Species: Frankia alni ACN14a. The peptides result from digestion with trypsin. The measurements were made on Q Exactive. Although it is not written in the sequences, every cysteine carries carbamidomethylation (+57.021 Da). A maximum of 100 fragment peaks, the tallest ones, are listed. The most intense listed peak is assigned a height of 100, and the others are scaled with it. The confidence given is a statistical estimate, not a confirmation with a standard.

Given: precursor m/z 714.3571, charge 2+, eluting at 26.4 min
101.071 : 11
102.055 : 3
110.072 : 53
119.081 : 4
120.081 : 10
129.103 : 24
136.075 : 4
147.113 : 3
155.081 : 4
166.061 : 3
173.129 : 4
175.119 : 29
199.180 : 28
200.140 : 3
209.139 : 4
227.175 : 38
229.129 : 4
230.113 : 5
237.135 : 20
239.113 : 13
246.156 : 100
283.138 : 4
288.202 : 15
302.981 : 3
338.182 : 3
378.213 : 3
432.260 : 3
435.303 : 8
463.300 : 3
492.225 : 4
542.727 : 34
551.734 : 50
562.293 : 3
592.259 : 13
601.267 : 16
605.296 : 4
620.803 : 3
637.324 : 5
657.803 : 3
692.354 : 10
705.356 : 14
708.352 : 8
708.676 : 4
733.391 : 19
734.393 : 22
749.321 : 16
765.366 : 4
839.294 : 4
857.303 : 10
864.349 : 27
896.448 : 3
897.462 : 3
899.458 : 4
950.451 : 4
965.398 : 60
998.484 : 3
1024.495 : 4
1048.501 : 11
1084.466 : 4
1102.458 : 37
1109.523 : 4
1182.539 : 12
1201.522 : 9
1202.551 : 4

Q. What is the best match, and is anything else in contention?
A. LLVHTDQEMDAR (strong)

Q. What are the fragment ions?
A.
101.071: Imm-Q
102.055: Imm-E
110.072: Imm-H
175.119: y1
199.180: a2
209.139: internal VH-CO
227.175: b2
229.129: y2-NH3
237.135: internal VH
239.113: internal HT
246.156: y2
338.182: internal VHT
463.300: b4
492.225: y4
542.727: y9-H2O++
551.734: y9++
592.259: y10-H2O++
601.267: y10++
657.803: y11++
705.356: precursor-H2O++
749.321: y6
864.349: y7
965.398: y8
1102.458: y9
1182.539: b10
1201.522: y10

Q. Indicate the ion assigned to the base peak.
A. The ion y2 accounts for m/z 246.156: the last 2 residues (AR), charge 1+.

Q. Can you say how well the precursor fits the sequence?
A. The theoretical m/z is 714.3510, which gives an error of +8.5 ppm.